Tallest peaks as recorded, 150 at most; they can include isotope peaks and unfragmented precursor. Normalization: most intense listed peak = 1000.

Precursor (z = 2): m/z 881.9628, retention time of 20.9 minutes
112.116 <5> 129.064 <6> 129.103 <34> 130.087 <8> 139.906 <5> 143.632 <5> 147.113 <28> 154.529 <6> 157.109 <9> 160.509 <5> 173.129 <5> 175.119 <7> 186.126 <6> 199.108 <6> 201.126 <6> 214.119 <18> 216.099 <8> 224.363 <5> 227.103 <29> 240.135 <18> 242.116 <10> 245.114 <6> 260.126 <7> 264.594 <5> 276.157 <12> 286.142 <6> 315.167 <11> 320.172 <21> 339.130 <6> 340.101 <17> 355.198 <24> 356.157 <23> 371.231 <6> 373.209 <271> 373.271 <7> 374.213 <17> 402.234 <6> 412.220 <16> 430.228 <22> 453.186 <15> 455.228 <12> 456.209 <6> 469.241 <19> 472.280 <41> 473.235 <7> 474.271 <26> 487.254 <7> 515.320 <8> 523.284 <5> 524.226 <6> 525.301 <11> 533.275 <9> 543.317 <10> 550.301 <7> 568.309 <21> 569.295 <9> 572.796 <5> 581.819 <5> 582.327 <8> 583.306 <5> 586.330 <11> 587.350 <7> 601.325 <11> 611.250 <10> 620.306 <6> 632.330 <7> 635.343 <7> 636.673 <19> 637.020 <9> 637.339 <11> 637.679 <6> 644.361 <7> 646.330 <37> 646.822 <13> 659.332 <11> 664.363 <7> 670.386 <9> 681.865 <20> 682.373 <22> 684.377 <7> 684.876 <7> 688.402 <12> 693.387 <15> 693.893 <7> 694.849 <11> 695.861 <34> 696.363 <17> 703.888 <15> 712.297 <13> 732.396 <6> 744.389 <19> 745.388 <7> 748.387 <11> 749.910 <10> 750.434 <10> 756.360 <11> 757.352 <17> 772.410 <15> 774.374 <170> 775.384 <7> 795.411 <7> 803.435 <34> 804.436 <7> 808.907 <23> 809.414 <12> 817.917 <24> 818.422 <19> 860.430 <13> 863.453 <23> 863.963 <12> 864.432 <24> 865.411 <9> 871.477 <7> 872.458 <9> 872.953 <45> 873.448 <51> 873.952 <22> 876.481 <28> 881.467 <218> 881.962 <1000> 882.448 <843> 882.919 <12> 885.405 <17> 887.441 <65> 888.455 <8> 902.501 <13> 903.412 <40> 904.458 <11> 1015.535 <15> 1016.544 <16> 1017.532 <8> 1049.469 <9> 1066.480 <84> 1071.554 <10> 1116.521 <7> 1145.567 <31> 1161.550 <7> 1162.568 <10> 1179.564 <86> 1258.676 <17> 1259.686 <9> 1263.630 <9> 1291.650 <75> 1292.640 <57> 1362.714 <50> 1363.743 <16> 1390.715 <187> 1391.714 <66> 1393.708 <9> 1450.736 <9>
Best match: RYPGGQLDKFEVPEK 99%
Modifications: none
Calculated monoisotopic mass: 1761.9050 Da
Precursor mass error: +3.4 ppm
Share of listed intensity explained: 48%
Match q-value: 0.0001
Residues whose order the peaks leave open: R1-Y2, P3-Q6
Labelled peaks:
881.962  p²⁺
373.209  y3
1390.715  b12
1291.650  b11
1391.714  b12+i
887.441  b8
873.448  p-H2O²⁺+i
1362.714  a12
872.953  p-H2O²⁺
472.280  y4
646.330  b11²⁺
695.861  b12²⁺
129.103  y1-H2O
1145.567  b10-NH3
227.103  PE internal
147.113  y1
876.481  y7
355.198  y3-H2O
808.907  b14²⁺
430.228  y7-NH3²⁺
873.952  p-H2O²⁺+2i
320.172  b2
744.389  b13²⁺
374.213  y3+i
696.363  b12²⁺+i
1016.544  b9+i
1015.535  b9
772.410  b7
809.414  b14²⁺+i
276.157  y2
659.332  b6
748.387  y6
601.325  y5
130.087  y1-NH3
487.254  y8-H2O²⁺
199.108  PE-CO internal
583.306  y5-H2O
572.796  b10-H2O²⁺
Another precursor seems to contribute: VNTGTIIYEPGSSANNK (2+), giving b2 214.119, b3 315.167, b5 473.235, y6 620.306, y8 774.374, y10 1066.480, y11 1179.564, y13 1393.708

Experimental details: Organisms in this study: Nitratidesulfovibrio vulgaris str. Hildenborough and Methanococcus maripaludis S2. The protease used was trypsin. Data were collected with HCD fragmentation on Orbitrap Exploris 480.